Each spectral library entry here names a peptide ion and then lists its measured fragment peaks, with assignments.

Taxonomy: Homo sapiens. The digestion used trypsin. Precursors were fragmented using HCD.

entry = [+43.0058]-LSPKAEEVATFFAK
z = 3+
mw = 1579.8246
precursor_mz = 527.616
MZ	Rel. Int.	Ion
115.088	7
120.081	52	Imm-F
127.087	7
129.102	35	a1
130.050	5
130.087	8	y1-NH3
136.076	19
143.118	5
144.081	5
147.113	23	y1
159.113	5
173.092	8	internal AT
173.128	29
183.112	12	y3^2+
187.107	6
199.180	9
200.139	6	y2-H2O
201.087	6	internal AE
201.123	46	y2-NH3
218.150	29	y2
221.129	15	internal TF-CO
224.140	5
226.154	6	internal PK
246.181	6
249.123	17	internal TF
252.133	7
269.159	38
295.144	6	internal FF
302.150	19
315.204	4
323.171	5	b3-H2O
333.682	4	y6-H2O^2+
340.198	24
356.190	5
365.219	52	y3
396.191	6	internal TFF
439.235	7
449.212	4
469.235	25
512.287	33	y4
523.285	6	b5-NH3
555.279	5	internal PKAEE
598.279	26
613.333	71	y5
634.317	5
651.337	4	b6-H2O
660.362	4	y12-H2O^2+
666.358	6	y6-H2O
669.359	22	b6
681.857	5
684.369	100	y6
690.860	5
737.381	4
755.388	5
765.424	5	y7-H2O
780.389	15	b7-H2O
781.380	20	b7-NH3
783.437	22	y7
798.400	24	b7
825.444	7
869.440	6
912.477	6	y8
956.470	14
962.154	5
How sure: secure, 99%

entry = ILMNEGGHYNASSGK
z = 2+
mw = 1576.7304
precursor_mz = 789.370
MZ	Rel. Int.	Ion
129.102	9	y1-H2O
147.112	4	y1
163.038	2
186.123	2	y2-H2O
199.180	61	a2
204.134	16	y2
218.095	3	internal MN-CO
227.154	3
227.175	61	b2
244.091	4	internal NE
246.090	13	internal MN
254.598	2
284.009	4
290.788	2
291.166	24	y3
293.760	2
313.024	3
348.466	2
358.378	2
375.129	10	internal MNE
378.197	23	y4
427.235	2
449.233	12	y5
472.259	3	b4
488.219	5	internal LMNE
502.260	4
515.326	3
544.739	8	y11-H2O^2+
553.745	5	y11^2+
556.282	2
563.279	21	y6
601.301	4	b5
602.253	2	y12-NH3^2+
610.765	27	y12^2+
626.233	3
658.769	3
667.281	5	y13-H2O^2+
667.775	10	y13-NH3^2+
676.288	100	y13^2+
707.911	4
724.326	4	y14-NH3^2+
726.340	27	y7
729.299	4
732.825	32	y14^2+
737.810	3
738.313	9
780.366	11	prec-H2O^2+
780.861	32	prec-NH3^2+
824.410	3	a8
852.393	11	b8
863.393	18	y8
864.408	4
920.420	19	y9
977.443	68	y10
1015.463	9	b9
1061.402	4
1088.475	5	y11-H2O
1106.480	26	y11
1200.552	12	b11
1203.508	5	y12-NH3
1220.530	46	y12
1334.542	11	y13-NH3
1351.565	50	y13
1431.611	4	b14
How sure: secure, 99%